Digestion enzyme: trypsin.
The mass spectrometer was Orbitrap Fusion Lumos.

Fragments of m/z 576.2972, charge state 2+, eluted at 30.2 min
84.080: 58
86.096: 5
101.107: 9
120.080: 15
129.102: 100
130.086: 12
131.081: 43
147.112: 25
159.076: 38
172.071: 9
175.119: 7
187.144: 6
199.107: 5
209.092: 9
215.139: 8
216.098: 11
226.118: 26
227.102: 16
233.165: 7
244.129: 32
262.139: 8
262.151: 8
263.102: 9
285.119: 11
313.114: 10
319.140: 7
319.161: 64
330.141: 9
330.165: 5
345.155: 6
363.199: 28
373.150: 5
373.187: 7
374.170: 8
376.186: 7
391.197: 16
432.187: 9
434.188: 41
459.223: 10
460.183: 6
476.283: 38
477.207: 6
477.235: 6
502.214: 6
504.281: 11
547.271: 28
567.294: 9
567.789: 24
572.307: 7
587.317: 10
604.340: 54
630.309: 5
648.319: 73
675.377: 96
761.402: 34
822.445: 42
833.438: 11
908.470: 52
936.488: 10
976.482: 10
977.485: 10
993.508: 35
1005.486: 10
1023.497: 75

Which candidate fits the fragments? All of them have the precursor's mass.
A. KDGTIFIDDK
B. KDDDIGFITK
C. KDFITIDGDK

C, i.e. KDFITIDGDK.

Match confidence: strong, 90%
Peak annotations: 147.112: y(1), 262.139: y(2), 319.161: y(3), 434.188: y(4), 547.271: y(5), 648.319: y(6), 761.402: y(7), 908.470: y(8), 1023.497: y(9), 244.129: b(2), 391.197: b(3), 504.281: b(4), 833.438: b(7), 1005.486: b(9), 129.102: y(1)-H2O, 130.086: y(1)-NH3, 630.309: y(6)-H2O, 226.118: b(2)-H2O, 227.102: b(2)-NH3, 373.187: b(3)-H2O, 374.170: b(3)-NH3, 587.317: b(5)-H2O, 101.107: a(1), 363.199: a(3), 567.294: precursor-H2O²⁺, 567.789: precursor-NH3²⁺, 187.144: int(IT-CO), 215.139: int(IT), 263.102: int(DF), 330.165: int(TID), 376.186: int(DFI), 477.235: int(DFIT), 84.080: Imm-K-NH3, 86.096: Imm-L/I, 120.080: Imm-F
Apparently also in the isolation window: SAGNFAQLTSR, 2+, precursor 576.29. Ions: 159.076: b(2), 175.119: y(1), 216.098: b(3), 262.151: y(2), 330.141: b(4), 476.283: y(4), 477.207: b(5), 604.340: y(5), 675.377: y(6), 822.445: y(7), 936.488: y(8), 993.508: y(9)